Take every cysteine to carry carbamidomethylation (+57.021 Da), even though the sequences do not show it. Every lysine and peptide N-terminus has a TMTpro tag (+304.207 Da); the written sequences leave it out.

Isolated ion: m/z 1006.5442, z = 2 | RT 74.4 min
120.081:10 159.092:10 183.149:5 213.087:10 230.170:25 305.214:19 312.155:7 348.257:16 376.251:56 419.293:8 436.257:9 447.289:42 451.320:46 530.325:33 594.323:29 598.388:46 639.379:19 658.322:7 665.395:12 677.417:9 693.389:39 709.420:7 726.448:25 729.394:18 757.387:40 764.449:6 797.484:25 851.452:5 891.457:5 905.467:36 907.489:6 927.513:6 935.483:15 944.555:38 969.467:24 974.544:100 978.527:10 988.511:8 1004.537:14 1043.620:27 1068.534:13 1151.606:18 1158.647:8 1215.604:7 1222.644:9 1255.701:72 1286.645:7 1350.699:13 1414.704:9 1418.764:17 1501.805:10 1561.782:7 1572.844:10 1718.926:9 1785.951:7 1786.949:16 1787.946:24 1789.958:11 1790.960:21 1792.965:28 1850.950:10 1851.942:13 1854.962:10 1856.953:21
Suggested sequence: AAM(+15.99)YPDVFAQFK, probability 99%
Error: +0.2 ppm; Backbone bonds with an ion: 11 of 11; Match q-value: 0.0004; Measured neutral mass: 2011.074 Da; Specificity: one end was not made by the enzyme; Residues the ladder does not order: none
Ions assigned: 120.081: Imm-F, 213.087: int. PD, 305.214: intact tag, 312.155: int. PDV, 348.257: a1, 376.251: b1, 419.293: a2, 447.289: b2, 451.320: y1, 530.325: b3-CH4SO, 594.323: b3, 598.388: y2, 658.322: int. PDVFAQ, 693.389: b4-CH4SO, 709.420: y3-NH3, 726.448: y3, 729.394: a4, 757.387: b4, 797.484: y4, 905.467: b6-CH4SO, 944.555: y5, 969.467: b6, 974.544: precursor-CH4SO++, 1004.537: b7-CH4SO, 1043.620: y6, 1068.534: b7, 1151.606: b8-CH4SO, 1158.647: y7, 1215.604: b8, 1222.644: b9-CH4SO, 1255.701: y8, 1286.645: b9, 1350.699: b10-CH4SO, 1414.704: b10, 1418.764: y9, 1501.805: y10-CH4SO, 1572.844: y11-CH4SO

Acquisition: Sample: Mus musculus. Conditions of this sample: extract: streptavidin-enriched biotinylated proteins; fraction: fraction 10. Proteins were subjected to digestion with trypsin. Fragmented by HCD.